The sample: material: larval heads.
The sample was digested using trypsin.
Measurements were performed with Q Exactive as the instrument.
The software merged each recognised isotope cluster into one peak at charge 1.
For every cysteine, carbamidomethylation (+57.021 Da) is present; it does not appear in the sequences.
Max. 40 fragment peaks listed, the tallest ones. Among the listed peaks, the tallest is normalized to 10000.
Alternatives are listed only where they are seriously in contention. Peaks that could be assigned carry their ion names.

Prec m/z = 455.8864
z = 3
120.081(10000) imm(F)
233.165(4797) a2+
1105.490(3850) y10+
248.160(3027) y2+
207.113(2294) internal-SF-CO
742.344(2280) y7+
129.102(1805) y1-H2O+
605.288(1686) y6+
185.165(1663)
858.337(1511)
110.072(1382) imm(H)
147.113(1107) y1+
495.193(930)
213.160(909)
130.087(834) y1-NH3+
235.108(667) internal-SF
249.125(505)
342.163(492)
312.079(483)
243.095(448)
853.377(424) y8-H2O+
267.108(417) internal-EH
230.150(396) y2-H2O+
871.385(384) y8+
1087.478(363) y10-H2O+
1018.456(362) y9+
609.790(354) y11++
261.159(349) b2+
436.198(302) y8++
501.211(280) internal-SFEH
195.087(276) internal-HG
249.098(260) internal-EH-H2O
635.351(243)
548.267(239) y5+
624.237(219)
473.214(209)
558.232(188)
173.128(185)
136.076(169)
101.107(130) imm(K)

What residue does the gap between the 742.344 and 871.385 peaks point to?
Delta = 129.041; match: glutamate (E) (residue mass 129.043).

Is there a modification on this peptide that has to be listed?
Nope.

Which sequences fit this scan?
{"FISFEHGGQDTK": "very strong"}

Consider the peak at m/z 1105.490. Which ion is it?
The ion y10+ accounts for m/z 1105.490: the last 10 residues (SFEHGGQDTK), charge 1+.

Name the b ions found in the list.
b2.